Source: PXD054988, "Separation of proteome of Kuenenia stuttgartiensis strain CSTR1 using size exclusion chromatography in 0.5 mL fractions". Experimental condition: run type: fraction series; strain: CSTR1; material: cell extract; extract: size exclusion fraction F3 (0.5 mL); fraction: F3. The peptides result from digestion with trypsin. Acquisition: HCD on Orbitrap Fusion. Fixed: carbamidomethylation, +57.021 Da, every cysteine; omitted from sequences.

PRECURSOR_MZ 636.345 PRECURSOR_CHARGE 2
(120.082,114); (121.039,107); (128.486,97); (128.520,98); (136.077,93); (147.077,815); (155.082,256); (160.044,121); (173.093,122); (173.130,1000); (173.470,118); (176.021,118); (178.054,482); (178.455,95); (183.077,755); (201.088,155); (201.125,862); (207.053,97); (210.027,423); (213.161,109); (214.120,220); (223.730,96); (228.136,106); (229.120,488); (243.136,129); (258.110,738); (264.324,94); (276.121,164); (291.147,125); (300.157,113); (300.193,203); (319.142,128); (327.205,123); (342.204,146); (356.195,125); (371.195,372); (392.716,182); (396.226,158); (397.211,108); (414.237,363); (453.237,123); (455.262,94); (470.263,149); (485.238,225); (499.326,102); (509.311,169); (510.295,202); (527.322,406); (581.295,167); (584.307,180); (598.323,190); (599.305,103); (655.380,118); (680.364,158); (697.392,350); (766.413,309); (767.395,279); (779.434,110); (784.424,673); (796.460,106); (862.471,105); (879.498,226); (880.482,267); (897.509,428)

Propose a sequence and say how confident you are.
1. SIVNIQELVEAG [firm, 99%]

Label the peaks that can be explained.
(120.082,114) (?); (121.039,107) (?); (128.486,97) (?); (128.520,98) (?); (136.077,93) (?); (147.077,815) (y2); (155.082,256) (?); (160.044,121) (?); (173.093,122) (internal EA-CO); (173.130,1000) (a2); (173.470,118) (?); (176.021,118) (?); (178.054,482) (?); (178.455,95) (?); (183.077,755) (internal EA-H2O); (201.088,155) (internal EA); (201.125,862) (b2); (207.053,97) (?); (210.027,423) (?); (213.161,109) (internal IV); (214.120,220) (internal VN); (223.730,96) (?); (228.136,106) (internal NI); (229.120,488) (internal VE); (243.136,129) (internal EL); (258.110,738) (y3-H2O); (264.324,94) (?); (276.121,164) (y3); (291.147,125) (?); (300.157,113) (internal VEA); (300.193,203) (b3); (319.142,128) (?); (327.205,123) (internal IVN); (342.204,146) (internal ELV); (356.195,125) (internal NIQ); (371.195,372) (internal IQE); (392.716,182) (?); (396.226,158) (b4-H2O); (397.211,108) (b4-NH3); (414.237,363) (b4); (453.237,123) (?); (455.262,94) (internal VNIQ); (470.263,149) (y5-H2O); (485.238,225) (internal NIQE); (499.326,102) (a5); (509.311,169) (b5-H2O); (510.295,202) (b5-NH3); (527.322,406) (b5); (581.295,167) (?); (584.307,180) (?); (598.323,190) (?); (599.305,103) (y6-H2O); (655.380,118) (b6); (680.364,158) (?); (697.392,350) (?); (766.413,309) (b7-H2O); (767.395,279) (b7-NH3); (779.434,110) (?); (784.424,673) (b7); (796.460,106) (?); (862.471,105) (?); (879.498,226) (b8-H2O); (880.482,267) (b8-NH3); (897.509,428) (b8)

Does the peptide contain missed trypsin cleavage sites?
No site was missed.

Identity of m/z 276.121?
The peak at m/z 276.121 is the ion y3, which here means the last 3 residues (EAG), charge 1+.

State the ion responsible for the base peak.
The peak at m/z 173.130 is assigned to a2, which represents the first 2 residues (SI), charge 1+, minus CO.